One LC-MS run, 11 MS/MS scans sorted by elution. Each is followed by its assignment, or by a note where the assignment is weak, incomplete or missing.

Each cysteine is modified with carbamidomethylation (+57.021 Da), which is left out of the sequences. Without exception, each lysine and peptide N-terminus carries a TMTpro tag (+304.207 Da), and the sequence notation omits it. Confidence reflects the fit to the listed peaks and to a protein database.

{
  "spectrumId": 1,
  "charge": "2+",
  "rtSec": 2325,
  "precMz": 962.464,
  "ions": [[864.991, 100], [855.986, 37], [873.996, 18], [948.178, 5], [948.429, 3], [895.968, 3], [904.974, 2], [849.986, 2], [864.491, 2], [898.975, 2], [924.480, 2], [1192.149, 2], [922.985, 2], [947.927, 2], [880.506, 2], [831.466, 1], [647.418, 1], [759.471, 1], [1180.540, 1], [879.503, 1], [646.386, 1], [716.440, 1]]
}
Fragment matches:
b3	647.42
b4-H3PO4	716.44
b5-H3PO4	879.50
Best candidate: SRVS(ph)YSS(ph)QNK (long shot); or SRVS(ph)YS(ph)SQNK (long shot); or SRVSYS(ph)S(ph)QNK (long shot)
The peaks do not settle the modification site.
Neutral mass: 1922.913 Da

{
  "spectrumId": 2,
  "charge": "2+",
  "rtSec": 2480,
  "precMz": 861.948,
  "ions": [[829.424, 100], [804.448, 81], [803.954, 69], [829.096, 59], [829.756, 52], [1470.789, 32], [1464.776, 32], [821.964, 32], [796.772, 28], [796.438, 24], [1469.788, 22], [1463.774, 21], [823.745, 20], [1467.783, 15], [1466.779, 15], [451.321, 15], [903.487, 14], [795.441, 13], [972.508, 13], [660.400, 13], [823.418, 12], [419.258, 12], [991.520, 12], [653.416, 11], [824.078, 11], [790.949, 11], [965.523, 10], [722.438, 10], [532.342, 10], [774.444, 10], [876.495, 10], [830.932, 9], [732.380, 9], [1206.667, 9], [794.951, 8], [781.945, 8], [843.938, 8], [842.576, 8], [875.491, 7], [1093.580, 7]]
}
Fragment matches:
y1	451.32
y3	653.42
b1	419.26
b2	532.34
b3	660.40
b4	774.44
b5	903.49
y4-H3PO4	722.44
y6-H3PO4	965.52
y7-H3PO4	1093.58
y8-H3PO4	1206.67
b6-H3PO4	972.51
a5	875.49
Best candidate: NIQNES(ph)TTK (near certain)
Mods: phosphorylation on S6
Monoisotopic mass: 1721.8846 Da
From protein: DNA repair endonuclease XPF, putative (PF3D7_1368800, Q8ID22)
Protein's organism: Plasmodium falciparum
Neutral mass: 1721.881 Da

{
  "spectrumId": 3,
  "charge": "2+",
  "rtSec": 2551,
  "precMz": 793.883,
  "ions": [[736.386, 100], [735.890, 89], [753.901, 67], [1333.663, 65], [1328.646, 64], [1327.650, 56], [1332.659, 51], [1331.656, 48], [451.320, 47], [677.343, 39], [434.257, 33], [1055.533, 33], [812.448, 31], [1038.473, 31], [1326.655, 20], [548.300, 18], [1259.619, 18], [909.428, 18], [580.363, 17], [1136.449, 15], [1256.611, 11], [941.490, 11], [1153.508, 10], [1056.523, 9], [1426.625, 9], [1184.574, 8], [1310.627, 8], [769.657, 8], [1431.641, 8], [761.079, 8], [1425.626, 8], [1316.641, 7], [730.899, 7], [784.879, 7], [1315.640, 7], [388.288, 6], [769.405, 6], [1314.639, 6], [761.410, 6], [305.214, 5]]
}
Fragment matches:
y1	451.32
y2	580.36
y6	1153.51
b1	434.26
b2	548.30
b3	677.34
b6	1136.45
y4-H3PO4	812.45
y5-H3PO4	941.49
y6-H3PO4	1055.53
b5-H3PO4	909.43
b6-H3PO4	1038.47
parent-H2O 2+	784.88
whole tag	305.21
Best candidate: ENES(ph)YEK (near certain)
Mods: phosphorylation on S4
Monoisotopic mass: 1585.7522 Da
From protein: 26S proteasome regulatory subunit RPN10, putative (PF3D7_0807800, Q8IAR6)
Protein's organism: Plasmodium falciparum
Neutral mass: 1585.751 Da

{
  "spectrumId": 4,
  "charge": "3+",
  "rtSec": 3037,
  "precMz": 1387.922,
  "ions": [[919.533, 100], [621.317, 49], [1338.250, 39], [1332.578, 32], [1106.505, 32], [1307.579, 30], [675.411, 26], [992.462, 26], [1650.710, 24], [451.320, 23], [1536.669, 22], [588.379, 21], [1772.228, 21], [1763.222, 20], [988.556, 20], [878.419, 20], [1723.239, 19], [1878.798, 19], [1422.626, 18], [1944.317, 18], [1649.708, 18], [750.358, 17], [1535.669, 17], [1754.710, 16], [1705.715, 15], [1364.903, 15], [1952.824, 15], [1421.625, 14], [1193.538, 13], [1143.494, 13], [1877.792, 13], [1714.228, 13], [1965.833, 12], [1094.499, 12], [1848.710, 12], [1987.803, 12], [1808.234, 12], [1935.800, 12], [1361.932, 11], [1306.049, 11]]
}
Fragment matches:
y1	451.32
y2	588.38
y3	675.41
y5	919.53
b3	621.32
b4	750.36
b5	878.42
b6	992.46
b7	1106.51
b8	1193.54
b9	1307.58
b10	1421.63
b11	1535.67
b12	1649.71
b14	1877.79
y6-H3PO4	988.56
y25-H3PO4 2+	1536.67
b10 13C	1422.63
b12 13C	1650.71
b14 13C	1878.80
Best candidate: NSDEQNNSNNNNNNSSSSNFCSNNNS(ph)PFSHK (very likely)
Mods: phosphorylation on S26
Monoisotopic mass: 4160.7397 Da
From protein: DNA-(apurinic or apyrimidinic site) endonuclease (APE1, O97240)
Protein's organism: Plasmodium falciparum
Neutral mass: 4160.744 Da

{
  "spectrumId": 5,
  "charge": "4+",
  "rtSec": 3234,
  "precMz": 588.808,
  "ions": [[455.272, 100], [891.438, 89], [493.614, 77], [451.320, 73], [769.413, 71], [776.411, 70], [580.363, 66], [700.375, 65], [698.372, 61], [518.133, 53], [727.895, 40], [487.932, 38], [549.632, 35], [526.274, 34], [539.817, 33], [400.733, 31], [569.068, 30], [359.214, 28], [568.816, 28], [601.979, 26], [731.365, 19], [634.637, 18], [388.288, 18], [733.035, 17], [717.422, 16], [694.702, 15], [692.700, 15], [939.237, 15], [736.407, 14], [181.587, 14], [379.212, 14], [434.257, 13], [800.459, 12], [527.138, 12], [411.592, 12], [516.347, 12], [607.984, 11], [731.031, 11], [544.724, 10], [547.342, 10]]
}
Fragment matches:
y1	451.32
y2	580.36
y3	717.42
y3 2+	359.21
y6 3+	487.93
y7 3+	526.27
b1	434.26
b2	547.34
b4	776.41
b5	891.44
b7 2+	727.90
b10 3+	634.64
y4-H3PO4	800.46
y4-H3PO4 2+	400.73
b8-H3PO4 2+	769.41
Best candidate: EINDDMKT(ph)HEK (near certain)
Mods: phosphorylation on T8
Monoisotopic mass: 2351.2014 Da
From protein: Ubiquitin carboxyl-terminal hydrolase, putative (PF3D7_0726500, Q8IBJ1)
Protein's organism: Plasmodium falciparum
Neutral mass: 2351.203 Da

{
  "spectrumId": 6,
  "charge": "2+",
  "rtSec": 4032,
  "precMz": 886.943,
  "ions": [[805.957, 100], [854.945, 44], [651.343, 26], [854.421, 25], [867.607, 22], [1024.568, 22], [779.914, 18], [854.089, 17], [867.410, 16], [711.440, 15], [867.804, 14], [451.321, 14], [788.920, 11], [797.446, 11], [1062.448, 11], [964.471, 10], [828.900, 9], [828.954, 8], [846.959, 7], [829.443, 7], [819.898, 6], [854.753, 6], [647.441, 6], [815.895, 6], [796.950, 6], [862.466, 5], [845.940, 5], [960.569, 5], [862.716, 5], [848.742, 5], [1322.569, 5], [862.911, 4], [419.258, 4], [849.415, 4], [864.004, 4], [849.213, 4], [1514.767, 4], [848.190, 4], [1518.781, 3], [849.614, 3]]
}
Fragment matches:
y1	451.32
y3	711.44
y6	1024.57
b1	419.26
b6	1062.45
b8	1322.57
y3-CH4SO	647.44
y6-CH4SO	960.57
b3-H3PO4	651.34
b6-H3PO4	964.47
parent-CH4SO 2+	854.95
Best candidate: NYS(ph)PTDM(ox)IK (near certain)
Mods: phosphorylation on S3 and oxidation on M7
Monoisotopic mass: 1771.8713 Da
From protein: peptidylprolyl isomerase (PF3D7_0812500, Q8IAW1)
Protein's organism: Plasmodium falciparum
Neutral mass: 1771.871 Da

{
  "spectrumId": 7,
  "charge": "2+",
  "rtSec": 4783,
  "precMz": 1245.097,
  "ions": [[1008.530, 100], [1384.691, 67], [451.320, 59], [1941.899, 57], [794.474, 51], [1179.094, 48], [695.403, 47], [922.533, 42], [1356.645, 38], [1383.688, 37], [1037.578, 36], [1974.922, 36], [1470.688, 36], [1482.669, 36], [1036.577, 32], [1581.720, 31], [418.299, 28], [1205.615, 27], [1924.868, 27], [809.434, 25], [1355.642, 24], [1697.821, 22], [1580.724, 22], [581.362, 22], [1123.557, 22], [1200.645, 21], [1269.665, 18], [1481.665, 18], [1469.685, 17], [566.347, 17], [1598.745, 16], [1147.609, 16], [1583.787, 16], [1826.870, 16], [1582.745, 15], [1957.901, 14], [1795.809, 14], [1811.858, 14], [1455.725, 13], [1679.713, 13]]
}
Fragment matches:
y1	451.32
y2	566.35
y4	809.43
y6	1008.53
y7	1123.56
b1	418.30
b2	581.36
b3	695.40
b4	794.47
b5	922.53
b6	1036.58
b9	1481.67
y9-H3PO4	1355.64
y10-H3PO4	1469.69
b9-H3PO4	1383.69
b6 13C	1037.58
y9-H3PO4 13C	1356.65
Best candidate: IYNVQNYS(ph)DAQNEDK (near certain)
Mods: phosphorylation on S8
Monoisotopic mass: 2488.1768 Da
From protein: Sentrin-specific protease 2, putative (PF3D7_0801700, C0H4Y4)
Protein's organism: Plasmodium falciparum
Neutral mass: 2488.179 Da

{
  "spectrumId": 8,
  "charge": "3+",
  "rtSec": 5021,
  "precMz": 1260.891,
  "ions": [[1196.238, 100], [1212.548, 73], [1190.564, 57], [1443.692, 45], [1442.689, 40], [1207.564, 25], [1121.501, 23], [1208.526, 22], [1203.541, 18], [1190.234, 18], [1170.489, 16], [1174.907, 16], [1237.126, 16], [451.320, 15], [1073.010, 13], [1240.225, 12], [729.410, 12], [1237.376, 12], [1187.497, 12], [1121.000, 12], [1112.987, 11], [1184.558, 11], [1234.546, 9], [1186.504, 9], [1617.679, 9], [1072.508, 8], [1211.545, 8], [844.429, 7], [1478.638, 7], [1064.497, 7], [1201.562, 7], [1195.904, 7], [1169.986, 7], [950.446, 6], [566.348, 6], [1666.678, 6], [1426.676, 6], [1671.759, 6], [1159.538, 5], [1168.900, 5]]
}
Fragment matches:
y1	451.32
y2	566.35
y3	729.41
y4	844.43
y9	1442.69
y11	1671.76
b16 2+	1169.99
b7-H2O	1212.55
b16-H3PO4 2+	1121.00
b16-H3PO4 2+ 13C	1121.50
b16 2+ 13C	1170.49
y9 13C	1443.69
Best candidate: RINS(ph)M(ox)NNLQS(ph)EDLNNDPMNQQDYDK (very likely)
Mods: phosphorylation on S4, oxidation on M5 and phosphorylation on S10
Monoisotopic mass: 3779.6455 Da
From protein: J domain-containing protein (PF3D7_1142100, Q8IHU4)
Protein's organism: Plasmodium falciparum
Neutral mass: 3779.651 Da

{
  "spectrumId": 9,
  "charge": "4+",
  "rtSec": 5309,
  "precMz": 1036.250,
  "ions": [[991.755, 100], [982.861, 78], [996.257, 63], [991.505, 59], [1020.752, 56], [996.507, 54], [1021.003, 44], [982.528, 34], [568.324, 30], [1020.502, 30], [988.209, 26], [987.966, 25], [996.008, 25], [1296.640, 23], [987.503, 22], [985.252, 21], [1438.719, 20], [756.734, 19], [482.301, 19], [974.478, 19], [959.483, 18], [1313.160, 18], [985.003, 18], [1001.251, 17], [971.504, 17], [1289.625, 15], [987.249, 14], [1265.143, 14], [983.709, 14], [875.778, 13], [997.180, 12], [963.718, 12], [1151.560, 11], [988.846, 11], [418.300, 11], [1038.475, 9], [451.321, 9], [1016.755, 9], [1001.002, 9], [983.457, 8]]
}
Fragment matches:
y1	451.32
y5 2+	482.30
y7 2+	568.32
b6	1038.48
b7	1151.56
b10	1438.72
b6-CH4SO	974.48
Best candidate: DNEM(ox)LDITSVGANDEYKY(ph)EDGDNLERK (long shot); or DNEM(ox)LDITSVGANDEY(ph)KYEDGDNLERK (long shot); or DNEM(ox)LDITS(ph)VGANDEYKYEDGDNLERK (long shot); or DNEM(ox)LDIT(ph)SVGANDEYKYEDGDNLERK (long shot)
The peaks do not settle the modification site.
Neutral mass: 4140.971 Da

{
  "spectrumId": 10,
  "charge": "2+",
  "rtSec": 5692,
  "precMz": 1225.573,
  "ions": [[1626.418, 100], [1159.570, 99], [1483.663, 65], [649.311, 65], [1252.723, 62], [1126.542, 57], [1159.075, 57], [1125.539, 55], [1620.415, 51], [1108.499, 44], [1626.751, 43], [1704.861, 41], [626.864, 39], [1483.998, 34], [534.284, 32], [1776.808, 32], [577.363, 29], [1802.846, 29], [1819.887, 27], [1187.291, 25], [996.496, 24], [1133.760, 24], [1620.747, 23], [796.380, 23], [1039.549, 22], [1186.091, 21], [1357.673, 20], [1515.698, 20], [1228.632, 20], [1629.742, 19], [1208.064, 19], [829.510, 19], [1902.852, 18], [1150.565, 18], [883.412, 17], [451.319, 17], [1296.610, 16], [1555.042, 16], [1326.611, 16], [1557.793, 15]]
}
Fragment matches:
y1	451.32
b2	534.28
b3	649.31
b4	796.38
b5	883.41
b6	996.50
b7	1125.54
y3-H3PO4	577.36
y7-H3PO4	1039.55
b7 13C	1126.54
Best candidate: NDDFSLESTSNNFGS(ph)K (very likely)
Mods: phosphorylation on S15
Monoisotopic mass: 2449.1296 Da
From protein: Uncharacterized protein (PF3D7_1014900, Q8IJP6)
Protein's organism: Plasmodium falciparum
Neutral mass: 2449.131 Da

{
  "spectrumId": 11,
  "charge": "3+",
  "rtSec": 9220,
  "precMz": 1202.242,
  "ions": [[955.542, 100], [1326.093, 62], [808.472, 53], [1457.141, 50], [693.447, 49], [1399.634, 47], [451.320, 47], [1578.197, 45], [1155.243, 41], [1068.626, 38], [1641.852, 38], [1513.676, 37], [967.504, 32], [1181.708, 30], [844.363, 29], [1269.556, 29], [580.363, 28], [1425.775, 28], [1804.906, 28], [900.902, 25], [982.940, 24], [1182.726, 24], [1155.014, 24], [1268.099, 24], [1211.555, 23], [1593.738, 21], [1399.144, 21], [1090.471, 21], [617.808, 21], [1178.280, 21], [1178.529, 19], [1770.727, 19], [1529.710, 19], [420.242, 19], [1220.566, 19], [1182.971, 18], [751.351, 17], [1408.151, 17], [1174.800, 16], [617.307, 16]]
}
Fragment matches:
y1	451.32
y2	580.36
y3	693.45
y4	808.47
y5	955.54
y6	1068.63
y7	1181.71
y9	1425.78
y11	1641.85
y12	1804.91
b1	420.24
b6	967.50
b8 2+	617.31
b12 2+	844.36
b13 2+	900.90
b16 2+	1090.47
b8 2+ 13C	617.81
Best candidate: DGVYLDHETS(ph)DALYTDEDLLFDLEK (likely); or DGVYLDHET(ph)SDALYTDEDLLFDLEK (long shot)
The peaks do not settle the modification site.
From protein: Ring-infected erythrocyte surface antigen (PF3D7_0102200, Q8I0U6)
Protein's organism: Plasmodium falciparum
Neutral mass: 3603.704 Da

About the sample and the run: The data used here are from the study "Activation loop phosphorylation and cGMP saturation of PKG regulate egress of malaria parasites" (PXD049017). The material is from Plasmodium falciparum 3D7. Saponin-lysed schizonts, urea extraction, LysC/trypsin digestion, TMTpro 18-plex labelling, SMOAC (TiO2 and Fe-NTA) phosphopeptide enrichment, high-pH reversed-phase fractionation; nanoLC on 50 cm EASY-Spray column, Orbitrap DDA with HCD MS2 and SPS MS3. Conditions of this sample: strain: 3D7; material: schizonts; treatment: compound 2 for 2 h then washout for 15 min; extract: phosphopeptides (SMOAC TiO2 and Fe-NTA), high pH reversed-phase fraction; tmt mix: PKG-GFP control, pkg T695A and pkg T695E lines (rapamycin treated), 3 biological x 2 technical replicates; fraction: 4. The digest was prepared with trypsin. Fragment spectra were generated by CID and measured on Orbitrap Eclipse.